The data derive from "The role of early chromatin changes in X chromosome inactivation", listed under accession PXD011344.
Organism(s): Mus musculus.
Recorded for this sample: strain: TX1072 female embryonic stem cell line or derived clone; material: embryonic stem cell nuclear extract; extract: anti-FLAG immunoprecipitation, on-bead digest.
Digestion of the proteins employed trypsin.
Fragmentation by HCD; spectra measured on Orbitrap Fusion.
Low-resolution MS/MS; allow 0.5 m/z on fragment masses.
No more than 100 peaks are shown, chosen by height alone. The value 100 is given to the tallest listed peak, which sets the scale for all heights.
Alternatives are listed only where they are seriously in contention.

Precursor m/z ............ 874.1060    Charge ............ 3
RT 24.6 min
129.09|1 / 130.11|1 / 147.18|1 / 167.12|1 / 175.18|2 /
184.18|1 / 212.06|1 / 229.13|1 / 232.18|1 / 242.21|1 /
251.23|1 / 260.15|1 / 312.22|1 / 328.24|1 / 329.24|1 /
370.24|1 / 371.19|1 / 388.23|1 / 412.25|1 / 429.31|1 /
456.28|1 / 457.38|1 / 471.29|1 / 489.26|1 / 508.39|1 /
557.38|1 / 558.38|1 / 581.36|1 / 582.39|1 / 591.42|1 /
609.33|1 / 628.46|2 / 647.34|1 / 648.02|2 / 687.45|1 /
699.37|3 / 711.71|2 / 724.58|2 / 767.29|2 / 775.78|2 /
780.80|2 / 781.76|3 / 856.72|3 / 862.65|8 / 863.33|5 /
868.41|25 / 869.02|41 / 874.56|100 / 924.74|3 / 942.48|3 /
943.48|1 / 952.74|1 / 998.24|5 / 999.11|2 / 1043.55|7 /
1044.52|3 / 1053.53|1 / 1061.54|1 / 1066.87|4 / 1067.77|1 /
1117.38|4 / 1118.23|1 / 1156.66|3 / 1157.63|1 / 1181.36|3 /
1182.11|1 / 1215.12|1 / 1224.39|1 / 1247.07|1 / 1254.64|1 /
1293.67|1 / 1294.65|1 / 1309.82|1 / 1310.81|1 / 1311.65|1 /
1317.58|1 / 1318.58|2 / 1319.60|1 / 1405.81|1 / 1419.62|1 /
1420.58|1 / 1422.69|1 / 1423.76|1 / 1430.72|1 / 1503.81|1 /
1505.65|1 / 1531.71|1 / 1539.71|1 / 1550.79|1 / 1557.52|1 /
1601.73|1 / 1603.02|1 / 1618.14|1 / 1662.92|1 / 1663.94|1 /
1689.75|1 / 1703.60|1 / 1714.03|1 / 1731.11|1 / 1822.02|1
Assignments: y1 at 175.18, y5 at 557.38, y6 at 628.46, y7 at 699.37, y9 at 942.48, y10 at 1043.55, y11 at 1156.66, y12 at 1293.67, y12(2+) at 647.34, y13 at 1422.69, y14 at 1550.79, y15 at 1663.94, y17(2+) at 924.74, y18(2+) at 998.24, y19(2+) at 1066.87, y20(2+) at 1117.38, y21(2+) at 1181.36, b2 at 260.15, b3 at 388.23, b2-H2O at 242.21, b3-NH3 at 371.19, b5-NH3 at 609.33, b9-NH3 at 1053.53, a2 at 232.18, y5 iso1 at 558.38, y9 iso1 at 943.48, y10 iso1 at 1044.52, y11 iso1 at 1157.63, y12 iso1 at 1294.65, y13 iso1 at 1423.76
Putative peptide: QMQTHFLALKEHLTNEAATGSHR (confidence 0.99)
Formula: C112H178N36O35S | Precursor mass error: -0.5 ppm | Matched intensity: 20% | Species: Mus musculus | Observed mass: 2619.296 Da | Order not shown by the fragments: Q1-M2, L7-A8, N15-E16, T19-H22